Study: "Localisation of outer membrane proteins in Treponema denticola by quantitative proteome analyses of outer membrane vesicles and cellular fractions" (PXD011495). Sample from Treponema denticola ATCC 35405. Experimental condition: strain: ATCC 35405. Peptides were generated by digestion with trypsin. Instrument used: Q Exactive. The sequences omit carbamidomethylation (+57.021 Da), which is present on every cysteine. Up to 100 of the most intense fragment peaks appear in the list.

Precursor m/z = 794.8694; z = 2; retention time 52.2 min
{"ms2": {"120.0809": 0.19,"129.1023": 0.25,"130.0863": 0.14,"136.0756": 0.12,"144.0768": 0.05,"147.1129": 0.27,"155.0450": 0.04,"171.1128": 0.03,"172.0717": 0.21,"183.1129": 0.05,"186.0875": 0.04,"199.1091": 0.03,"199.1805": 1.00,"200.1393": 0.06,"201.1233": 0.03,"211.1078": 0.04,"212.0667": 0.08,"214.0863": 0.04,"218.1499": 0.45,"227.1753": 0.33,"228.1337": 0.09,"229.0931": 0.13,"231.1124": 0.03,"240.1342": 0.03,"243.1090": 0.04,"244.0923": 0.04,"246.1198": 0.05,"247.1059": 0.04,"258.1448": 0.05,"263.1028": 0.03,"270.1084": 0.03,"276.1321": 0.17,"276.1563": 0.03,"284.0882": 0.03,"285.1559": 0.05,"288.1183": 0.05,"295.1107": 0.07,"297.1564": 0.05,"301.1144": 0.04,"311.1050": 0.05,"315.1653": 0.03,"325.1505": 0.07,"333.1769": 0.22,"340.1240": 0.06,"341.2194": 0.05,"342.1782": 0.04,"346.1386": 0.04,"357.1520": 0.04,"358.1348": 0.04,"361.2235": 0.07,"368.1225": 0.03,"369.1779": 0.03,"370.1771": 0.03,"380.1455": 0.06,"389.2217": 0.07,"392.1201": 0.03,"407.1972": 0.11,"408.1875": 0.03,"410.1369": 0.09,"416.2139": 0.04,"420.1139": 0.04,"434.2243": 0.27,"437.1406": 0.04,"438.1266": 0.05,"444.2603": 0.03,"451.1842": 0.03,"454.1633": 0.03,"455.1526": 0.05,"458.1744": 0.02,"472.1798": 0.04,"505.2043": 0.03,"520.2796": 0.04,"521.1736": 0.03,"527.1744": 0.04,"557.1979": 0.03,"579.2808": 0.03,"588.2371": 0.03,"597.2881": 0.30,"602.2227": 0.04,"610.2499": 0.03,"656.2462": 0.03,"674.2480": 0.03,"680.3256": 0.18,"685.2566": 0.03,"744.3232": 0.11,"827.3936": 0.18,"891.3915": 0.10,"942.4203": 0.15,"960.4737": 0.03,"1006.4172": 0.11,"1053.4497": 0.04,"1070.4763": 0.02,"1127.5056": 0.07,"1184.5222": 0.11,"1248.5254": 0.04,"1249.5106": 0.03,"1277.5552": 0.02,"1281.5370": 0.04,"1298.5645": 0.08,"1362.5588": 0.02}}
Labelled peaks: {"147.1129": "y1", "218.1499": "y2", "333.1769": "y3", "434.2243": "y4", "597.2881": "y5", "744.3232": "y6", "891.3915": "y7", "1006.4172": "y8", "1248.5254": "y11", "1362.5588": "y12", "227.1753": "b2", "341.2194": "b3", "129.1023": "y1-H2O", "130.0863": "y1-NH3", "200.1393": "y2-H2O", "201.1233": "y2-NH3", "315.1653": "y3-H2O", "416.2139": "y4-H2O", "579.2808": "y5-H2O", "680.3256": "y6-CH4SO", "827.3936": "y7-CH4SO", "942.4203": "y8-CH4SO", "1070.4763": "y9-CH4SO", "1127.5056": "y10-CH4SO", "1184.5222": "y11-CH4SO", "1298.5645": "y12-CH4SO", "199.1805": "a2", "144.0768": "int(NG-CO)", "172.0717": "int(NG)", "186.0875": "int(GQ)", "228.1337": "int(LN)", "229.0931": "int(NGG)", "243.1090": "int(GGQ)", "244.0923": "int(QD)", "263.1028": "int(DF)", "270.1084": "int(TDA-H2O)", "285.1559": "int(LNG)", "288.1183": "int(TDA)", "295.1107": "int(FM(ox))", "301.1144": "int(GQD)", "311.1050": "int(M(ox)Y)", "342.1782": "int(LNGG)", "357.1520": "int(NGGQ)", "358.1348": "int(GGQD)", "380.1455": "int(YTD)", "410.1369": "int(DFM(ox))", "451.1842": "int(YTDA)", "458.1744": "int(FM(ox)Y)", "120.0809": "imm F", "136.0756": "imm Y"}
Interpretation: LLNGGQDFM(ox)YTDAK [secure]
Modifications: oxidation on M9
Formula: C69H105N17O24S
Calculated monoisotopic mass: 1587.7239 Da
Error: +0.2 ppm
Share of listed intensity explained: 74%
Bonds covered: 10 of 13
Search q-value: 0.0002
Measured neutral mass: 1587.724 Da
Stretches of unproven order: G4-Q6